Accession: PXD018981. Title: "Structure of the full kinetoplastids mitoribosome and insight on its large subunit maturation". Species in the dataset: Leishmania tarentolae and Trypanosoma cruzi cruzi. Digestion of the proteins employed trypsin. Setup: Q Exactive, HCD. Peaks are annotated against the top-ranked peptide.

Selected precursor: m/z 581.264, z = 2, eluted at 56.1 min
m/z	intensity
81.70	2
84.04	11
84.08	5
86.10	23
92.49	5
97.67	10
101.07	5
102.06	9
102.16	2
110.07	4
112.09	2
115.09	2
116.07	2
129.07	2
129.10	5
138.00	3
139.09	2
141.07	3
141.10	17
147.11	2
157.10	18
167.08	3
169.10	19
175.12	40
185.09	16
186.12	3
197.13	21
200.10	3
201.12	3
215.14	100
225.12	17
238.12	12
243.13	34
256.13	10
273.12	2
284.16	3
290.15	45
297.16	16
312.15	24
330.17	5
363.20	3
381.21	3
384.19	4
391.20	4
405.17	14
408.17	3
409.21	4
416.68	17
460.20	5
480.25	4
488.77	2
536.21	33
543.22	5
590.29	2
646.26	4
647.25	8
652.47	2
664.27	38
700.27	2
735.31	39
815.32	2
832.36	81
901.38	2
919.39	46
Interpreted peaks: 215.14 = a2; 832.36 = y7; 919.39 = y8; 290.15 = y2; 175.12 = y1; 735.31 = y6; 664.27 = y5; 243.13 = b2; 536.21 = y4; 312.15 = b3-H2O; 86.10 = Imm-L/I; 169.10 = internal-PA; 157.10 = internal-SP-CO; 225.12 = b2-H2O; 141.10 = internal-PA-CO; 416.68 = y7++; 185.09 = internal-SP; 297.16 = internal-PAQ; 405.17 = y3; 238.12 = internal-SPA-H2O; 84.04 = Imm-E-H2O; 256.13 = internal-SPA; 102.06 = a1; 647.25 = y5-NH3; 330.17 = b3; 101.07 = Imm-Q; 460.20 = y8++; 543.22 = internal-PAQMD; 646.26 = y5-H2O; 409.21 = b4-H2O; 384.19 = internal-SPAQ; 480.25 = b5-H2O; 201.12 = internal-LS; 167.08 = internal-SP-H2O; 408.17 = y7-NH3++; 200.10 = internal-AQ; 112.09 = Imm-R-NH3; 901.38 = y8-H2O; 273.12 = y2-NH3
Peptide: ELSPAQMDDR
Reliability: very strong
Calculated monoisotopic mass: 1160.5132 Da
Cleavages seen: 8 of 9
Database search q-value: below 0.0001
Protein match: Uncharacterized protein (LtaPh_2702300, A0A640KIW7)
Protein positions: 114-123
Taxon: Leishmania tarentolae
Neutral mass: 1160.513 Da